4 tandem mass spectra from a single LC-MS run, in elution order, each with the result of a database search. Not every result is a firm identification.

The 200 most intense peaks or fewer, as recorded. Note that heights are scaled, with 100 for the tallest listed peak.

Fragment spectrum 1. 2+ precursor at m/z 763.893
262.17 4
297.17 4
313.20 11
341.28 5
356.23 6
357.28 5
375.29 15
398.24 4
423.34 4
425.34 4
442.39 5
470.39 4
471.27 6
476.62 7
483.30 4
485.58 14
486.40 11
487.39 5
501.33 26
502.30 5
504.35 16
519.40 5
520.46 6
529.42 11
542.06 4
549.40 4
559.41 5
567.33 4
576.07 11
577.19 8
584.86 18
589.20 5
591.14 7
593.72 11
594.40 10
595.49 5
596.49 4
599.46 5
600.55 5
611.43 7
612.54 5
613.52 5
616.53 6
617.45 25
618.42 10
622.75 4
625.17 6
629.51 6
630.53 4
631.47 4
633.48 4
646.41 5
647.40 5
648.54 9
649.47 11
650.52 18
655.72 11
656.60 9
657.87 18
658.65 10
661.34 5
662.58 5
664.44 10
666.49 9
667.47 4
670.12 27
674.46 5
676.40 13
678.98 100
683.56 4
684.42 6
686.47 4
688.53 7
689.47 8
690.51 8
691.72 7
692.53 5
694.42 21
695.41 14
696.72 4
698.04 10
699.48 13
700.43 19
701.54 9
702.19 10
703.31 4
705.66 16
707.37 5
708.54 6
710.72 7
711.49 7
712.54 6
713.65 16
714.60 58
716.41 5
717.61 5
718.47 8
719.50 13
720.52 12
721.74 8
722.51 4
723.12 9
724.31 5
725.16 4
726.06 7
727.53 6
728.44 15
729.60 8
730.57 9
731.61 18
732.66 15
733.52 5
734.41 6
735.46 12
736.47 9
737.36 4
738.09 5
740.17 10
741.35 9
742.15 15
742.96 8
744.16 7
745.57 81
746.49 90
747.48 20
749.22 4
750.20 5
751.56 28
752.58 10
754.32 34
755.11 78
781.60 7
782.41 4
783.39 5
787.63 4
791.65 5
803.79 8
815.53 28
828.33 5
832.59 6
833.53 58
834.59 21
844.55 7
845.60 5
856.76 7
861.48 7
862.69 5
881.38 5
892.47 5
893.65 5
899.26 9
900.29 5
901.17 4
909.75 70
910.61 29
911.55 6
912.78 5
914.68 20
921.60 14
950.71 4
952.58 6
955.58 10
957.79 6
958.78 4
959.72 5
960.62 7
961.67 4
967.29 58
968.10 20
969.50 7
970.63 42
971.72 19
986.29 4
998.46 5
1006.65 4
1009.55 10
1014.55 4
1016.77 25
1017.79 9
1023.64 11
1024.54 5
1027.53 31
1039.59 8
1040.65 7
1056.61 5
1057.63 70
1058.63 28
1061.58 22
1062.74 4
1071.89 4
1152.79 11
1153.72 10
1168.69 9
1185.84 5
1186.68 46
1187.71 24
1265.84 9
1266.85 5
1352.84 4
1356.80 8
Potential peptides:
1. VAGIESHSELQ(+0.98)ISR, probability 0.99
Share of listed intensity explained: 38%
Protein: Nuclear mitotic apparatus protein 1 (NUMA1, Q14980)
What each peak is:
| m/z | ion |
|---|---|
| 262.17 | y2 |
| 341.28 | b4 |
| 375.29 | y3 |
| 442.39 | a5 |
| 470.39 | b5 |
| 504.35 | y4 |
| 529.42 | a6 or y9++ |
| 599.46 | y5-H2O |
| 617.45 | y5 |
| 618.42 | y5 M+1 |
| 650.52 | y11++ |
| 676.40 | b7-H2O |
| 678.98 | y12++ |
| 694.42 | b7 |
| 714.60 | y13++ |
| 728.44 | y6-H2O |
| 729.60 | y6-H2O M+1 |
| 746.49 | y6 |
| 747.48 | y6 M+1 |
| 755.11 | precursor-H2O++ |
| 815.53 | y7-H2O |
| 833.53 | y7 |
| 834.59 | y7 M+1 |
| 892.47 | b9-H2O |
| 952.58 | y8-H2O |
| 970.63 | y8 |
| 971.72 | y8 M+1 |
| 1023.64 | b10 |
| 1024.54 | b10 M+1 |
| 1039.59 | y9-H2O |
| 1057.63 | y9 |
| 1058.63 | y9 M+1 |
| 1152.79 | b11 |
| 1153.72 | b11 M+1 |
| 1168.69 | y10-H2O |
| 1186.68 | y10 |
| 1187.71 | y10 M+1 |
| 1265.84 | b12 |
| 1266.85 | b12 M+1 |
| 1352.84 | b13 |
| 1356.80 | y12 |

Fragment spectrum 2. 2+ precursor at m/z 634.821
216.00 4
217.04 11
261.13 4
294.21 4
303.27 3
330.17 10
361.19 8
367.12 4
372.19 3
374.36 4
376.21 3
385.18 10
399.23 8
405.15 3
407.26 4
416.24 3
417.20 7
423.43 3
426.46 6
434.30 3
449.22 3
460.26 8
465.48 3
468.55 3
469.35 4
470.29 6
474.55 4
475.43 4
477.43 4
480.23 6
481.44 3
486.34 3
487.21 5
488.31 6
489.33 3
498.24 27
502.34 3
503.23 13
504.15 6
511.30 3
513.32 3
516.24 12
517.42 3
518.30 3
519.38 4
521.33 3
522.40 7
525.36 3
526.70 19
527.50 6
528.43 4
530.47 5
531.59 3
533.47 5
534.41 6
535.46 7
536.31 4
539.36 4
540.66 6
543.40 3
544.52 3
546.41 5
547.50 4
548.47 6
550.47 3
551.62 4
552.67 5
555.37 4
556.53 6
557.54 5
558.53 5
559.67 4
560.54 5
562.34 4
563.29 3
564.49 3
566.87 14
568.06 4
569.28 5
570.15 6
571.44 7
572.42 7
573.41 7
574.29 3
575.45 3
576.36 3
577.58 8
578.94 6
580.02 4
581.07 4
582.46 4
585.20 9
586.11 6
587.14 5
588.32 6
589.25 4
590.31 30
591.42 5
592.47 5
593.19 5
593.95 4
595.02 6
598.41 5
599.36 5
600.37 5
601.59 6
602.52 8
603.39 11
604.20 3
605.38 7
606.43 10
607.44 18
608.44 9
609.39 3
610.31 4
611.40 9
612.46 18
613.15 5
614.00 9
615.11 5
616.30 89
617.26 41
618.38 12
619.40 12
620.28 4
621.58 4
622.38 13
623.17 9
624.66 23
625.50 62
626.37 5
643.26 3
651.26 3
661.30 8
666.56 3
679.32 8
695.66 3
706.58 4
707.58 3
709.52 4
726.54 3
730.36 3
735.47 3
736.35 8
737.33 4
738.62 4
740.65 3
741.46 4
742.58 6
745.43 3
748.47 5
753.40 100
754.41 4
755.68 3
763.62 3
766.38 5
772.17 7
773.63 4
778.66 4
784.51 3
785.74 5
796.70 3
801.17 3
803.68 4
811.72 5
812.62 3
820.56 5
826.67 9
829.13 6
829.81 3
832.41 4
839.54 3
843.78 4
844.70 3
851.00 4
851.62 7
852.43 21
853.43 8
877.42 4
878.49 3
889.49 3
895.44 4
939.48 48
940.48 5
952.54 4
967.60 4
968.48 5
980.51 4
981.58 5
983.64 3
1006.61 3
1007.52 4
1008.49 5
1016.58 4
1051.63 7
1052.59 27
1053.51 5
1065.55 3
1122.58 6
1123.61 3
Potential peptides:
1. SQ(+0.98)ISVYSELNK, probability 0.99
Share of listed intensity explained: 33%
Protein: Nucleolar protein 11 (NOL11, Q9H8H0)
What each peak is:
| m/z | ion |
|---|---|
| 217.04 | b2 |
| 261.13 | y2 |
| 330.17 | b3 |
| 417.20 | b4 |
| 498.24 | b5-H2O |
| 503.23 | y4 |
| 516.24 | b5 |
| 517.42 | b5 M+1 |
| 526.70 | y9++ |
| 590.31 | y5 |
| 591.42 | y5 M+1 |
| 625.50 | precursor-H2O++ |
| 661.30 | b6-H2O |
| 679.32 | b6 |
| 736.35 | y6-NH3 |
| 737.33 | y6-NH3 M+1 |
| 753.40 | y6 |
| 754.41 | y6 M+1 |
| 766.38 | b7 |
| 852.43 | y7 |
| 853.43 | y7 M+1 |
| 877.42 | b8-H2O |
| 895.44 | b8 |
| 939.48 | y8 |
| 940.48 | y8 M+1 |
| 1008.49 | b9 |
| 1052.59 | y9 |
| 1053.51 | y9 M+1 |
| 1122.58 | b10 |
| 1123.61 | b10 M+1 |

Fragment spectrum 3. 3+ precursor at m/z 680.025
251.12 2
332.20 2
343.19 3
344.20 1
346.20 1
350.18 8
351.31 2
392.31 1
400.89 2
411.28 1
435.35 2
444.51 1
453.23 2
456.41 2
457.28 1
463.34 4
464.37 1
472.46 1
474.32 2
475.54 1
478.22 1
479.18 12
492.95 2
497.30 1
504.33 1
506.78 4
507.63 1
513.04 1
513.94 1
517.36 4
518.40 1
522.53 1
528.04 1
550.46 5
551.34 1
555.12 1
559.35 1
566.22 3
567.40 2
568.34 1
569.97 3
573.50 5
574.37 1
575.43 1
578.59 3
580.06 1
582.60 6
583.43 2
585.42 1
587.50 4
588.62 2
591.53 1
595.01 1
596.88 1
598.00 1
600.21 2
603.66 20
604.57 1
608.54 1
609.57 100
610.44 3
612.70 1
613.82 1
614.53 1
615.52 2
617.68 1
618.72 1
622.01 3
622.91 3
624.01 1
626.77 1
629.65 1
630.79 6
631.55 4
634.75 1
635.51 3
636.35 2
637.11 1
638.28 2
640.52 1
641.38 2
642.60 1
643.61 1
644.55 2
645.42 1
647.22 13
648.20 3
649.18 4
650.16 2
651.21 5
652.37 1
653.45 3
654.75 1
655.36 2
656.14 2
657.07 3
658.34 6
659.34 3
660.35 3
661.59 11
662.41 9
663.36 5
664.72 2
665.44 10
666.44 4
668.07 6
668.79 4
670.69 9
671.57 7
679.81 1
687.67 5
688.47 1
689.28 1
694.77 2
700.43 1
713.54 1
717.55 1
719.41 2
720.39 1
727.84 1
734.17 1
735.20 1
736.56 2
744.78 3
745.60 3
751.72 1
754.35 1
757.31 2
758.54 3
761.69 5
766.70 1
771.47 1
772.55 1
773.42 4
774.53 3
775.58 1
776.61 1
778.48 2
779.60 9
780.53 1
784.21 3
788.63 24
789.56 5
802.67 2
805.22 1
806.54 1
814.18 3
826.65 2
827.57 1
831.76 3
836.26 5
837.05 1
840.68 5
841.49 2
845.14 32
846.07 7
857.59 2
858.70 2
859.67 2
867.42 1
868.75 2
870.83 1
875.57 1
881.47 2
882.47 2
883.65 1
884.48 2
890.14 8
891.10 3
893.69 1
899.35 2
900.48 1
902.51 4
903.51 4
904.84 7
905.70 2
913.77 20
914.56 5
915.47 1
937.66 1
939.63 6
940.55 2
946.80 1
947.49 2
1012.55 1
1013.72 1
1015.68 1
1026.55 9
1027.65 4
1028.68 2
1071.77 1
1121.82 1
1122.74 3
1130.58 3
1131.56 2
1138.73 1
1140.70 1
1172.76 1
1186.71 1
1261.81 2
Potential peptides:
1. VIHLSN(+0.98)LPHSGYSDSAVLK, probability 0.98
Share of listed intensity explained: 37%
Protein: Matrin-3 (MATR3, P43243)
What each peak is:
| m/z | ion |
|---|---|
| 350.18 | b3 |
| 351.31 | b3 M+1 |
| 463.34 | b4 |
| 464.37 | b4 M+1 |
| 517.36 | y5 |
| 518.40 | y5 M+1 |
| 609.57 | y17+++ |
| 647.22 | y18+++ or b6-H2O |
| 665.44 | b6 |
| 666.44 | b6 M+1 |
| 778.48 | b7 |
| 779.60 | y15-H2O++ |
| 788.63 | y15++ |
| 845.14 | y16++ |
| 882.47 | y8 |
| 883.65 | y8 M+1 |
| 913.77 | y17++ |
| 939.63 | y9 |
| 940.55 | y9 M+1 |
| 1026.55 | y10 |
| 1027.65 | y10 M+1 |

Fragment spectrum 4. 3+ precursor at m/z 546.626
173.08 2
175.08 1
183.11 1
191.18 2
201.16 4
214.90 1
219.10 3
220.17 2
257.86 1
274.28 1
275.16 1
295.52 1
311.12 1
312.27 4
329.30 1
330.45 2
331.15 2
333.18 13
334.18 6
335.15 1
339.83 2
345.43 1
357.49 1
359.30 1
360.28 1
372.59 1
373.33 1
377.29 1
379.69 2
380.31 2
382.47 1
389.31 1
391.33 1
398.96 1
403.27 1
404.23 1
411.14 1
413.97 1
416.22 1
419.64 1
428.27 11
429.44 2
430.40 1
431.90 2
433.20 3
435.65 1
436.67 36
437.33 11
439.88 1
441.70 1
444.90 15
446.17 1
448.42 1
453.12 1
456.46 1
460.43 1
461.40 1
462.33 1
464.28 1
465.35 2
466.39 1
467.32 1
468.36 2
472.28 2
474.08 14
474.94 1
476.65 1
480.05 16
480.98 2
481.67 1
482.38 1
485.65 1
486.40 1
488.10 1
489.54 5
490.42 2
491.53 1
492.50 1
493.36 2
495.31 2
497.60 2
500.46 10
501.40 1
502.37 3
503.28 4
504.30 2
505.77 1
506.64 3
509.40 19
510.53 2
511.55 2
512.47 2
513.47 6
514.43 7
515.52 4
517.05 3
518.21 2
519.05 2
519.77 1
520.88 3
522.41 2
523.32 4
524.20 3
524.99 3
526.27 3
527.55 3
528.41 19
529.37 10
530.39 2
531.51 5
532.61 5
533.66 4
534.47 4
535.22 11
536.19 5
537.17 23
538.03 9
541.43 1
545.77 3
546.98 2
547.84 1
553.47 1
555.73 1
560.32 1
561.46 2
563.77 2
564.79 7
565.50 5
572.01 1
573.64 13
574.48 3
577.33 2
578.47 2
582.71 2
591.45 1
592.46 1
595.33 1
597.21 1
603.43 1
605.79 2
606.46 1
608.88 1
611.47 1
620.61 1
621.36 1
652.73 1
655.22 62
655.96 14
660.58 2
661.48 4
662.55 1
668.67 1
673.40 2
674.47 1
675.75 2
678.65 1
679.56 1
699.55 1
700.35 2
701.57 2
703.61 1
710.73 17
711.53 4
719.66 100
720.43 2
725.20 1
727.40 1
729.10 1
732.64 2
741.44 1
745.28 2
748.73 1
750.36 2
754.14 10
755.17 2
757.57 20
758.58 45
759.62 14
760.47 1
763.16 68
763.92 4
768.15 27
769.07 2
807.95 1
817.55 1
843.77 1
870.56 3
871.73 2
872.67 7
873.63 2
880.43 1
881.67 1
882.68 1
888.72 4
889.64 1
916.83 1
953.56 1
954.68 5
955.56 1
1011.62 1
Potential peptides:
1. LSQ(+0.98)YQEPLHLPGVR, probability 0.80
2. LSQYQ(+0.98)EPLHLPGVR, probability 0.20
Same sequence; the site is what is uncertain.
Protein: Propionyl-CoA carboxylase alpha chain, mitochondrial (PCCA, P05165)
What each peak is (best match):
| m/z | ion |
|---|---|
| 201.16 | b2 |
| 428.27 | y4 |
| 429.44 | y4 M+1 |
| 437.33 | y11+++ |
| 444.90 | y8++ |
| 480.05 | y12+++ |
| 493.36 | b4 |
| 500.46 | y9-H2O++ |
| 509.40 | y9++ |
| 573.64 | y10++ |
| 655.22 | y11++ |
| 719.66 | y12++ |
| 754.14 | y13-H2O++ |
| 763.16 | y13++ |

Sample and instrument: Organism of origin: Homo sapiens. Recorded for this sample: strain: HEK293T; material: cells; treatment: bait: MALAT1-targeting guide RNA; method: CARPID proximity labelling, LC-MS/MS. Proteolytic enzyme: trypsin. Low-resolution MS/MS; allow 0.5 m/z on fragment masses.